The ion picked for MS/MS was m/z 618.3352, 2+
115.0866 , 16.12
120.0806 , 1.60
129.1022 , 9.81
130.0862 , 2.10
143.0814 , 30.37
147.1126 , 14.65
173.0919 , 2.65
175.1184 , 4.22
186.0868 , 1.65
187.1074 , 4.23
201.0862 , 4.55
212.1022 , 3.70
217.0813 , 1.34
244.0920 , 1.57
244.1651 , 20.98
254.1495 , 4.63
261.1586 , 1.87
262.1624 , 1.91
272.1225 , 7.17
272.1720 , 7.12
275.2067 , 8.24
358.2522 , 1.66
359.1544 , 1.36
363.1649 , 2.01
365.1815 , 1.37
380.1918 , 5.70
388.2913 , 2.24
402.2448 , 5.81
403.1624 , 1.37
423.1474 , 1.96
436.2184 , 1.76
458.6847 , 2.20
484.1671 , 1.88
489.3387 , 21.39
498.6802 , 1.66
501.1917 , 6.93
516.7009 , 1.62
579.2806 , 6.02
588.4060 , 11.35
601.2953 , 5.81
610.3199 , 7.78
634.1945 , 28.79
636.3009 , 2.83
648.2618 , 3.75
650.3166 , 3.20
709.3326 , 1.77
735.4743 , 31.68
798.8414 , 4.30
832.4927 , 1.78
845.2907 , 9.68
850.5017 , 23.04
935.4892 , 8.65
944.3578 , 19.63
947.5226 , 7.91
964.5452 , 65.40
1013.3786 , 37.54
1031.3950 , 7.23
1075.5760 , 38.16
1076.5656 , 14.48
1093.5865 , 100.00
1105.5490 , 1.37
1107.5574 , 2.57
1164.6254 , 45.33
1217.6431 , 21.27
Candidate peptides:
- AAENDFVTLKK [near certain, 99%]
Calculated mass: 1234.6558 Da | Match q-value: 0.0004 | From protein: Keratin, type II cytoskeletal 2 epidermal (KRT2, P35908) | Organism: Homo sapiens
Fragment matches: a2 115.0866 | Imm-F 120.0806 | y1-H2O 129.1022 | y1-NH3 130.0862 | b2 143.0814 | y1 147.1126 | AE-CO internal 173.0919 | AE internal 201.0862 | EN internal 244.0920 | b3 272.1225 | y2 275.2067 | y3 388.2913 | b5-NH3 484.1671 | y4 489.3387 | b5 501.1917 | y5 588.4060 | b6 648.2618 | y6 735.4743 | y7-H2O 832.4927 | y7 850.5017 | y8-NH3 947.5226 | y8 964.5452 | y9-H2O 1075.5760 | y9-NH3 1076.5656 | y9 1093.5865 | y10 1164.6254

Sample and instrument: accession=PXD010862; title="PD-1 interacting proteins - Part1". The biological material was derived from Mus musculus. Experimental condition: material: CD4+ effector T cells; extract: Strep-Tactin affinity purification of PD-1 complexes. Digestion was done with trypsin. Acquired on Orbitrap Fusion Lumos. Charge deconvolution was applied to those fragments whose charge was readable.